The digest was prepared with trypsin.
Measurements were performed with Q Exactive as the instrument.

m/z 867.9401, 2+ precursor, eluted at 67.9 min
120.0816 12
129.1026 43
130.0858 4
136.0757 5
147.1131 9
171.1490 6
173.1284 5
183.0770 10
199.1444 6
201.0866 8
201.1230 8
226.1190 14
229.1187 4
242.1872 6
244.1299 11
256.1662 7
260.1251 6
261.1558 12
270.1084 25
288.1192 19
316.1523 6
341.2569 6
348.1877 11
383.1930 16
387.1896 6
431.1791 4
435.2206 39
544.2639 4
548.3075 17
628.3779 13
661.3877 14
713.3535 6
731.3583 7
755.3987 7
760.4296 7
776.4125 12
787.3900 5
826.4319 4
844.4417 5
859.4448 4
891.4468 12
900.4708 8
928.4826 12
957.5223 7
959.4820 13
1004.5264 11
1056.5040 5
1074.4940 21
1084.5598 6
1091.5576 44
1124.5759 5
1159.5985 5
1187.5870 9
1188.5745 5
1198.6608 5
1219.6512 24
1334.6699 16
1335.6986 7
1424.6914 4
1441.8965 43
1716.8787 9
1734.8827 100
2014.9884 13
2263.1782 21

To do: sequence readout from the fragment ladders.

For the precursor at m/z 867.9401 in charge state 2+, the neutral mass is 1733.866 Da.

Take water plus a proton (19.018) as the start and read the y series from the C-terminus:
y1 147.1131: +128.0953 = K
y2 261.1558: +114.0427 = N
y3 348.1877: +87.0319 = S
y4 435.2206: +87.0329 = S
y5 548.3075: +113.0869 = L/I
y6 661.3877: +113.0802 = L/I
y7 776.4125: +115.0248 = D
y8 891.4468: +115.0343 = D
y9 1004.5264: +113.0796 = L/I
y10 1091.5576: +87.0312 = S
y11 1219.6512: +128.0936 = K
y12 1334.6699: +115.0187 = D
Remainder from the last y ion to MH+: 400.20 = a gap of unknown composition

b ions in order from the N-terminus, measured from a proton (1.007):
b2 201.0866: +200.0793 = perhaps A + E (order unknown)
b3 288.1192: +87.0326 = S
b ion 731.3583: +443.2391 = a gap of unknown composition
b ion 844.4417: +113.0834 = L/I
b ion 1074.4940: +230.0523 = a mass that would fit D + D
b ion 1187.5870: +113.0930 = L/I

Joining the ladders at b 288.1192 and y 1334.6699: 113.09 = L/I

So far the sequence reads <gap 200.0793>SLDKSLDDLLSSNK, with masses in place of the unread parts. L = Leu or Ile.

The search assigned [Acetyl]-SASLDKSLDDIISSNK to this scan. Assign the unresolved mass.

200.0793 Da is [Acetyl]-SA, whose residues add up to 200.080.
Calculated mass 1733.868 Da; observed 1733.866 Da.

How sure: 0.99
Matched peaks:
- 129.1026: y1-H2O
- 130.0858: y1-NH3
- 147.1131: y1
- 173.1284: int SL-CO
- 183.0770: b2-H2O
- 201.0866: b2
- 201.1230: int SL
- 229.1187: int LD
- 244.1299: y2-NH3
- 260.1251: a3
- 261.1558: y2
- 270.1084: b3-H2O
- 288.1192: b3
- 316.1523: int SLD
- 348.1877: y3
- 383.1930: b4-H2O
- 387.1896: int ASLD
- 431.1791: int SLDD
- 435.2206: y4
- 548.3075: y5
- 661.3877: y6
- 713.3535: b7-H2O
- 731.3583: b7
- 776.4125: y7
- 826.4319: b8-H2O
- 844.4417: b8
- 891.4468: y8
- 1004.5264: y9
- 1074.4940: b10
- 1091.5576: y10
- 1187.5870: b11
- 1219.6512: y11
- 1334.6699: y12
- 1734.8827: parent